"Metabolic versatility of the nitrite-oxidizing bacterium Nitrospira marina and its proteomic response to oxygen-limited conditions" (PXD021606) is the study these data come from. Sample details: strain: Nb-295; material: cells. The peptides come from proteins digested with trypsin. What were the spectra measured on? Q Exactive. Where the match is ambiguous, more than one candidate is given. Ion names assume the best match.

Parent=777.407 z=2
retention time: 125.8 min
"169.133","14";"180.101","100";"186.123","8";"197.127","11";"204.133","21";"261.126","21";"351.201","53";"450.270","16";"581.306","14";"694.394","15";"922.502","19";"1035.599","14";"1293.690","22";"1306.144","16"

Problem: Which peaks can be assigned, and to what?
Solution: 186.123 y2-H2O+ | 197.127 b2-CH4SO+ | 204.133 y2+ | 261.126 b2+ | 351.201 y3+ | 450.270 y4+ | 581.306 y5+ | 694.394 y6+ | 922.502 y8+ | 1293.690 y12+

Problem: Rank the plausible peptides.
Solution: LM[Oxidation]GNSLLDLMVFGK - confident

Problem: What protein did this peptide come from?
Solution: Succinate dehydrogenase/fumarate reductase, flavoprotein subunit (sdhA or nadB, A0A0K2G833, Nitrospira moscoviensis), residues 461 to 474; it is shared, with other genes numbering 2.

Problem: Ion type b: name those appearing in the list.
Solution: b2.

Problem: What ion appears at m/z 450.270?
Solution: m/z 450.270 is y4+: the last 4 residues (VFGK), charge 1+.